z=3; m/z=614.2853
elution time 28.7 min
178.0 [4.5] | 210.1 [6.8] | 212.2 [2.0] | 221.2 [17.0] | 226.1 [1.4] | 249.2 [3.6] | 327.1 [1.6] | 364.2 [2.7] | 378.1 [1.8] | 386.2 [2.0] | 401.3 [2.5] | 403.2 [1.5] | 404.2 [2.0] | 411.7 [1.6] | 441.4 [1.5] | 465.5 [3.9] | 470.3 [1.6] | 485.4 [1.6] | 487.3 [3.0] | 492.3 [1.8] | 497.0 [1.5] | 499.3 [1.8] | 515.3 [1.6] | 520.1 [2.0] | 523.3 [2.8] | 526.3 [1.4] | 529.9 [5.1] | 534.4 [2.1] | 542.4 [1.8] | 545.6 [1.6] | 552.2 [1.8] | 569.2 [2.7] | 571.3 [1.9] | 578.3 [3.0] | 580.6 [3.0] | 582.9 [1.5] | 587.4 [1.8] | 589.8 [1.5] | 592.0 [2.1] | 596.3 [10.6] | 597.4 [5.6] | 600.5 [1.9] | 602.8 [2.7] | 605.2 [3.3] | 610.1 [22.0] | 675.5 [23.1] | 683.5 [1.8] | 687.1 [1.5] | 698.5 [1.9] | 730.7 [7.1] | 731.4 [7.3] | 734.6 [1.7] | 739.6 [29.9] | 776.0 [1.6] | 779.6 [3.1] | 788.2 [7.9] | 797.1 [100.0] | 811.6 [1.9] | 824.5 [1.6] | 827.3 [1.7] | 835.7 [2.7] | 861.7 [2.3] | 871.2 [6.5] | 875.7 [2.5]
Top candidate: TFDQMC(+57.02)ETIAQGGARR, 90%
PTMs: carbamidomethylation on C6
Chemical formula: C74H121N25O26S2
Theoretical neutral mass: 1839.8356 Da
Mass error: -0.8 ppm
Matched intensity: 59%
Neutral mass: 1839.834 Da
Fragment assignments:
221.2,a2+
249.2,b2+
364.2,b3+
465.5,y9++
529.9,y10++
605.2,b5-H2O+
610.1,y11++
675.5,y12++
739.6,y13++
797.1,y14++

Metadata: Recorded for this sample: run type: fraction series; organism: Candidatus Nanohaloarchaeum antarcticus with Halorubrum lacusprofundi (enrichment co-culture); material: cells (whole cell protein extract); extract: SDS-PAGE gel slice, in-gel trypsin digest; fraction: gel slice above 315 kDa. Protein cleavage by trypsin. Instrument used: Orbitrap Fusion Lumos. Fragment m/z values are accurate only to about 0.5.